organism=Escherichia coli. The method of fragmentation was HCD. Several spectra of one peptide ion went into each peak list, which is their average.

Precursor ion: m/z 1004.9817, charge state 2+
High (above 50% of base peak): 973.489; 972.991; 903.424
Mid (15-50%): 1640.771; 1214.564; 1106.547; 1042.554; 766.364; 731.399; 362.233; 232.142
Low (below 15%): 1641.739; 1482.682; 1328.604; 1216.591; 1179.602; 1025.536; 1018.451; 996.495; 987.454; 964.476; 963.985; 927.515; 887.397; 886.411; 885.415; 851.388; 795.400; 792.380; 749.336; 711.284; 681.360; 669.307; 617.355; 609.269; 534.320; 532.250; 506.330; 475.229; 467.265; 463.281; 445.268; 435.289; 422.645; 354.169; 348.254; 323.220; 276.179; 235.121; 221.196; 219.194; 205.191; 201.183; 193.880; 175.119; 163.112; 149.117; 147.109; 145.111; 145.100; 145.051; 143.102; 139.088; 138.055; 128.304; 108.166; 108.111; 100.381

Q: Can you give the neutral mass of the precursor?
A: 2007.949 Da, where the mass equals 2 times (m/z − 1.00728).

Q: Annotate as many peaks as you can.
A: 903.424 y9 | 973.489 b7-H2O | 972.991 parent-CH4SO++ | 766.364 y8 | 1042.554 b8-CH4SO | 1214.564 y12 | 232.142 y2 | 1106.547 b8 | 362.233 b1 | 731.399 b5-CH4SO | 532.250 y6 | 534.320 b3 | 463.281 b2 | 886.411 y9-NH3 | 669.307 y7 | 1328.604 y13 | 795.400 b5 | 996.495 parent-NH3++ | 475.229 y5 | 1018.451 y10 | 617.355 b4-CH4SO | 885.415 y9-H2O | 1179.602 b9-CH4SO | 175.119 y1 | 506.330 a3 | 445.268 b2-H2O | 681.360 b4 | 435.289 a2 | 927.515 b7-CH4SO | 1482.682 y15-CH4SO | 749.336 y8-NH3 | 235.121 internal-HP

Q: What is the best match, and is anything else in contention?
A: [+304.2054]-GTAM[+15.9949]NPVDHPHGGGEGR (99%)

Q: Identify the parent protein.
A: Large ribosomal subunit protein uL2 (rplB, P60422), residues 222 to 238.

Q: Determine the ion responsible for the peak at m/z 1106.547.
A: At m/z 1106.547 the ion is b8, which denotes the first 8 residues (GTAMNPVD), charge 1+.

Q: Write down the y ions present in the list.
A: y1, y2, y5, y6, y7, y8, y9, y10, y12 and y13.